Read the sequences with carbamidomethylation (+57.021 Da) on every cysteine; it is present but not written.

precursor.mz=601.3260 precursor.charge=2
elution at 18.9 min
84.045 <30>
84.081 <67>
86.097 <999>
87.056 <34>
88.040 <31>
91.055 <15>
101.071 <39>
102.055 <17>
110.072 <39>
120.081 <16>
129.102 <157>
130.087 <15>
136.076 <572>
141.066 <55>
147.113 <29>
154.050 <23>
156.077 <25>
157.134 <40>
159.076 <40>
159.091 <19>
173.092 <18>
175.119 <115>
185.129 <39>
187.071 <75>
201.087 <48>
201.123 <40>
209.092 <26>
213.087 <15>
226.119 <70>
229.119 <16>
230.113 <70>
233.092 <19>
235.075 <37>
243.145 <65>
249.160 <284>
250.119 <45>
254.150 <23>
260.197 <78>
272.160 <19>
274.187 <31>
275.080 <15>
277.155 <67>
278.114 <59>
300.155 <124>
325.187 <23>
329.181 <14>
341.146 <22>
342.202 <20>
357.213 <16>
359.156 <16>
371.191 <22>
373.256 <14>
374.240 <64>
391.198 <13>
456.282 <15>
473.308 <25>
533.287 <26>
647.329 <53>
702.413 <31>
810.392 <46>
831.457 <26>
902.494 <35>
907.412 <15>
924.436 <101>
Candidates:
  ADIAETQVNKL: 0.99
Elemental formula: C51H88N14O19; Monoisotopic mass: 1200.6350 Da; Precursor error: +2.0 ppm; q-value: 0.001; Measured neutral mass: 1200.637 Da; Cleavage: one end was not made by the enzyme
Interpreted peaks: y2 +KL = 260.197, y3 +N = 374.240, y4 +V = 473.308, y6 +TQ = 702.413, y7 +E = 831.457, y8 +A = 902.494, b2 +AD = 187.071, b3 +I = 300.155, b4 +A = 371.191, y3-NH3 = 357.213, y4-NH3 = 456.282, b8-H2O = 810.392, b9-H2O = 924.436, a2 = 159.076, a3 = 272.160, int IA-CO = 157.134, int AE-CO = 173.092, int IA = 185.129, int AE = 201.087, int DI-CO = 201.123, int DI = 229.119, int TQ = 230.113, int NK = 243.145, int TQV = 329.181, int ETQ-H2O = 341.146, int ETQ = 359.156, imm(E-H2O) = 84.045, imm(K-NH3) = 84.081, imm(L/I) = 86.097, imm(N) = 87.056, imm(D) = 88.040, imm(Q) = 101.071, imm(E) = 102.055

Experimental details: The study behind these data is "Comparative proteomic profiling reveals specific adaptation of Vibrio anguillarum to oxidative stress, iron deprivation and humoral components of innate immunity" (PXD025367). Sample details: organism: Vibrio anguillarum. Digested with trypsin. MS instrument: Q Exactive | fragmentation: HCD.